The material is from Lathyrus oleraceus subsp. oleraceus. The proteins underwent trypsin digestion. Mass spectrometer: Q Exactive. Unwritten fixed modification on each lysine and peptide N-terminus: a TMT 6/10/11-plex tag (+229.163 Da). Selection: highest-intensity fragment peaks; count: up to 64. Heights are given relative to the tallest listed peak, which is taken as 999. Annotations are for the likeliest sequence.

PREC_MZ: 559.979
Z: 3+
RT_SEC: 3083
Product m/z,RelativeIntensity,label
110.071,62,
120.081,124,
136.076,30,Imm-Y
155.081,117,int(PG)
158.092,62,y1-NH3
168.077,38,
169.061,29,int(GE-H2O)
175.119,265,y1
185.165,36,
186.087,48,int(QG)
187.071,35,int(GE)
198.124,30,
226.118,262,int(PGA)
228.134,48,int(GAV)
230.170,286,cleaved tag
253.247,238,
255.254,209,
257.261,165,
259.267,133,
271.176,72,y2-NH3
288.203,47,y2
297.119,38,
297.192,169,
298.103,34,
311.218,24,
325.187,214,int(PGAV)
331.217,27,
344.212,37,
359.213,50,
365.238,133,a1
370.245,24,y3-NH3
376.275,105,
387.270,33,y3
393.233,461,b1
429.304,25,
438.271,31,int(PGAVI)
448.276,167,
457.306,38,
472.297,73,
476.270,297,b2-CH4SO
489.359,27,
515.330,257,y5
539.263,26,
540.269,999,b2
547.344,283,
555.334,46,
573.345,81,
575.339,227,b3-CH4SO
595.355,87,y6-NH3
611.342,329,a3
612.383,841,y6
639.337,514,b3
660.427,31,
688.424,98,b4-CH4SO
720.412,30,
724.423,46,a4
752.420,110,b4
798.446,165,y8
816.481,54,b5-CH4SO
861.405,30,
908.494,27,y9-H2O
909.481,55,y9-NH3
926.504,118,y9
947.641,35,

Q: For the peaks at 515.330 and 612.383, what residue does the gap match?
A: With a residue mass of 97.053, proline (P) matches the gap of 97.053.

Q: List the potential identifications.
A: YM[Oxidation]VIQGEPGAVIR (confident, 99%)

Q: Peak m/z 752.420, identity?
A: It is b4 at m/z 752.420: the first 4 residues (YMVI), charge 1+.

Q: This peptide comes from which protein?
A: Profilin (KIW84_070526, A0A9D4VGF9, Pisum sativum), residues 95 to 107; it is shared, with other genes numbering 1.